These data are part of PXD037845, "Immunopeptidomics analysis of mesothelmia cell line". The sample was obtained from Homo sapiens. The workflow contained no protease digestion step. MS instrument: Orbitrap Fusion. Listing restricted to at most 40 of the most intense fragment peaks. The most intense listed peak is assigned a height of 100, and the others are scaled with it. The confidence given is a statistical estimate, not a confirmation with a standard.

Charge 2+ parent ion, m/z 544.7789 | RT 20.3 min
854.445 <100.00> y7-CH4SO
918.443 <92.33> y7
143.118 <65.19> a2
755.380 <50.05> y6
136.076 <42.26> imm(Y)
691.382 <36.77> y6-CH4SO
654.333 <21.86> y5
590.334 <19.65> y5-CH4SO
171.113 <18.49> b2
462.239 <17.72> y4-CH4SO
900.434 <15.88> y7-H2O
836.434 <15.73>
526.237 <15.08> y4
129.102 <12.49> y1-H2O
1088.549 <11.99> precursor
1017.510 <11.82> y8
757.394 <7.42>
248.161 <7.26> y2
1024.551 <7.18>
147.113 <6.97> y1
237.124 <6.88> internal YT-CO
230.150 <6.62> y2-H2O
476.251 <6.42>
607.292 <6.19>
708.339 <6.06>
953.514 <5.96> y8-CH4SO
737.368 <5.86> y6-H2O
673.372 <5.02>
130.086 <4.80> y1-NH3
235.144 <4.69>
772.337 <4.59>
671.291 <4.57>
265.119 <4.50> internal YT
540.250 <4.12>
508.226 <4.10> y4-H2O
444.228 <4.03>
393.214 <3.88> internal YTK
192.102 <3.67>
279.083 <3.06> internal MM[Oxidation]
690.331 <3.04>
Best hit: AVYTKMM[Oxidation]TK, probability 65%; or AVYTKM[Oxidation]MTK, probability 35%
Source protein: Glucose-6-phosphate 1-dehydrogenase (G6PD, P11413); Location: 399-407; Protein's organism: Homo sapiens; Observed mass: 1087.543 Da